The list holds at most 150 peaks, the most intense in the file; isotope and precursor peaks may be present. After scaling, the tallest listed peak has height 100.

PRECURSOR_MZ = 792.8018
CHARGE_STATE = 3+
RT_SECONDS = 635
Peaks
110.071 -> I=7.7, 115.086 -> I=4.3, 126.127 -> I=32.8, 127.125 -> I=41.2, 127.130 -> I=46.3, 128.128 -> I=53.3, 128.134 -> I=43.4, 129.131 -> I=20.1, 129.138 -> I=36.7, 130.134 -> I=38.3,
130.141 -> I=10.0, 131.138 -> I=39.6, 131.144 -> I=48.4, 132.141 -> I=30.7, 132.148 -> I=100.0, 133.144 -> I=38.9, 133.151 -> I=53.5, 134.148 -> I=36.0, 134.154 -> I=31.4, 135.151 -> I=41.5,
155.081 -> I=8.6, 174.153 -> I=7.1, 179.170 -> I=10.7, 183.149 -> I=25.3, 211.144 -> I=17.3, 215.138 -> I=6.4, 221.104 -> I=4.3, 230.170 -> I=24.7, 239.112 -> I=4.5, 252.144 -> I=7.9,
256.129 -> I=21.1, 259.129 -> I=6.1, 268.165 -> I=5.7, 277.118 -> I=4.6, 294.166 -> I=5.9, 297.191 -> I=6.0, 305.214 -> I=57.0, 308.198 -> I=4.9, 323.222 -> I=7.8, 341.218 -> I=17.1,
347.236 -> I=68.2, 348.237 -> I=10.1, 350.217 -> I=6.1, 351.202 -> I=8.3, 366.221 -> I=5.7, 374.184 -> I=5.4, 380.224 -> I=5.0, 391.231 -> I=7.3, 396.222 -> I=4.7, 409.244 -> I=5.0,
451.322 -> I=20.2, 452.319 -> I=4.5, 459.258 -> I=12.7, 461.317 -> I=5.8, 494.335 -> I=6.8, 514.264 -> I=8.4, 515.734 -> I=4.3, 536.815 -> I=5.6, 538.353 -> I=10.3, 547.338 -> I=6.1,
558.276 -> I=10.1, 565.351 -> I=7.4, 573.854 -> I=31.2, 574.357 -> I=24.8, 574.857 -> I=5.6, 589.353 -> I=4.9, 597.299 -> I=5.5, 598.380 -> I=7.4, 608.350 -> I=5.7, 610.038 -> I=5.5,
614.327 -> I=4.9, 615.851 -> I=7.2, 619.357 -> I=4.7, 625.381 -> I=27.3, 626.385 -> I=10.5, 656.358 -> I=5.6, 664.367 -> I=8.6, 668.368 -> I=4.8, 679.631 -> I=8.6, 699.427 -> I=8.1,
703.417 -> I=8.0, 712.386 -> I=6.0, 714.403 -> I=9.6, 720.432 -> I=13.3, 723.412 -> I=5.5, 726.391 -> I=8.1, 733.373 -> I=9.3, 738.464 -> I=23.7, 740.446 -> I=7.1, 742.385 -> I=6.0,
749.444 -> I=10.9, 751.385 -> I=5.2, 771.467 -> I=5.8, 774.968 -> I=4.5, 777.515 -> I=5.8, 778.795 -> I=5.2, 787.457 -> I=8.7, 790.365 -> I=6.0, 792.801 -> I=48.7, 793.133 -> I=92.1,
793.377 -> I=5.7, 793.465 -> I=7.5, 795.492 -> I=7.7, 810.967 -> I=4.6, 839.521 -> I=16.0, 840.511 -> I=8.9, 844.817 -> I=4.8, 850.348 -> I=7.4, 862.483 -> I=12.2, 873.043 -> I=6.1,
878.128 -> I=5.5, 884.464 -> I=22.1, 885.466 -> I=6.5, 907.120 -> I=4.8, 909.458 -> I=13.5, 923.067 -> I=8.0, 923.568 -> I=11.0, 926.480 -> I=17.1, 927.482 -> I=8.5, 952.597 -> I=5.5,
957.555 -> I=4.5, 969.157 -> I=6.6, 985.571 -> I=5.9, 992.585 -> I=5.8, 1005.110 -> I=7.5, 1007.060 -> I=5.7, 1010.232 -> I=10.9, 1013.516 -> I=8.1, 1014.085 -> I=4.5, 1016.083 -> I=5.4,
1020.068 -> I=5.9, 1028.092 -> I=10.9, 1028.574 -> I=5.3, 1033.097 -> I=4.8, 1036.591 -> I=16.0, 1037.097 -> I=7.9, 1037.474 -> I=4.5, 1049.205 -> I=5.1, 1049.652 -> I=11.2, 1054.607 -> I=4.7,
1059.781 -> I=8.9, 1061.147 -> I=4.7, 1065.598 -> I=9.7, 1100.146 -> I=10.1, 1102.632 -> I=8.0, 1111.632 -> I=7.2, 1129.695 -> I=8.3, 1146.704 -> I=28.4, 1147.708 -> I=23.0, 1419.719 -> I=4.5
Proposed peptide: [TMTpro]-TGPLYTHRPPITISSK[TMTpro] 0.99
PTMs: a TMTpro tag on the N-terminus and a TMTpro tag on K16 | Monoisotopic mass: 2375.3822 Da | Error: +0.6 ppm | Matched intensity: 60% | Bonds covered: 10 of 15 | Species: Homo sapiens | Order taken from the database: T1-G2, P3-T6, H7-R8
Peak labels: reporter at 132.148, precursor 3+ 13C at 793.133, intact tag at 305.214, reporter at 133.151, reporter at 128.128, precursor 3+ at 792.801, reporter at 131.144, reporter at 127.130, reporter at 128.134, reporter at 135.151, reporter at 127.125, reporter at 131.138, reporter at 133.144, reporter at 130.134, reporter at 129.138, reporter at 134.148, reporter at 126.127, reporter at 134.154, y8 2+ at 573.854, reporter at 132.141, y8 at 1146.704, y3 at 625.381, y8 2+ 13C at 574.357, y4 at 738.464, y8 13C at 1147.708, y1 at 451.322, reporter at 129.131, y5 at 839.521, y10 2+ at 720.432, y7 at 1049.652, y3 13C at 626.385, y2 at 538.353, internal-YTHR at 558.276, reporter at 130.141, b9 2+ at 664.367, y8-NH3 at 1129.695, Imm-H at 110.071, precursor 3+ 13C2 at 793.465, y8-NH3 2+ at 565.351, b8 2+ at 615.851, y3-NH3 at 608.350, internal-GPL at 268.165, y8 2+ 13C2 at 574.857, y6 at 952.597, internal-PPIT at 409.244, internal-PPI at 308.198, b12-H2O 2+ at 810.967, y14 2+ at 957.555

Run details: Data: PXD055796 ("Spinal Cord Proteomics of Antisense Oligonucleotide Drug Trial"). The sample is from Homo sapiens. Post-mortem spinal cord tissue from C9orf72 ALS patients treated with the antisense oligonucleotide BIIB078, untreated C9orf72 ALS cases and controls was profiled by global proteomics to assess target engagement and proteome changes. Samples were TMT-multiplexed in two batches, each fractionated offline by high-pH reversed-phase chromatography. Cleaved with trypsin. MS instrument: Orbitrap Astral | fragmentation: HCD.